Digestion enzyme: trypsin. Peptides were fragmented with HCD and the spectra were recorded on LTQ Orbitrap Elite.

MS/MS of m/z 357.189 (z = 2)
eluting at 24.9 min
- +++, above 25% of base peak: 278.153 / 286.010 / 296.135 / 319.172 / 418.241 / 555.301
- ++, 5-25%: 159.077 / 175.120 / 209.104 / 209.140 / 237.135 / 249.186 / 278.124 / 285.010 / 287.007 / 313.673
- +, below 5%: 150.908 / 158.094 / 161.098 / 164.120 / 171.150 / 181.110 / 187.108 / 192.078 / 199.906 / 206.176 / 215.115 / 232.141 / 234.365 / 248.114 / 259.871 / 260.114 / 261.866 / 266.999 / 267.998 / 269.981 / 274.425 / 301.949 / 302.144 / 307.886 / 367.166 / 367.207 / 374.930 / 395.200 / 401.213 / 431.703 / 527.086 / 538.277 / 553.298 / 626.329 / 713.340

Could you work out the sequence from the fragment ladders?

Neutral precursor mass: 712.363 Da, from m/z 357.189 at charge 2+.

y ladder (C-terminus first), start = water + proton (19.018):
y1 175.120: +156.102 = R
y2 232.141: +57.021 = G
y3 319.172: +87.031 = S
y4 418.241: +99.069 = V
y5 555.301: +137.060 = H
y6 626.329: +71.028 = A
Subtracting the last y ion from MH+: 87.04 = S

Reading from the N-terminal end, the b series starts at a proton (1.007):
b2 159.077: +158.070 = possibly A + S, or G + T (order not shown)
b3 296.135: +137.058 = H
b4 395.200: +99.065 = V
Going from the last b ion to the whole peptide (MH+ minus water): 300.16 = a gap, left open

The assignment is SAHVSGR, and calculation gives its mass as 712.362 Da.

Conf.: 99%
Matched peaks: 158.094 (y1-NH3), 159.077 (b2), 175.120 (y1), 181.110 (AH-CO internal), 187.108 (VS internal), 209.104 (AH internal), 209.140 (HV-CO internal), 215.115 (y2-NH3), 232.141 (y2), 237.135 (HV internal), 278.124 (b3-H2O), 278.153 (y5(2+)), 296.135 (b3), 302.144 (y3-NH3), 313.673 (y6(2+)), 319.172 (y3), 367.207 (a4), 395.200 (b4), 401.213 (y4-NH3), 418.241 (y4), 538.277 (y5-NH3), 555.301 (y5), 626.329 (y6)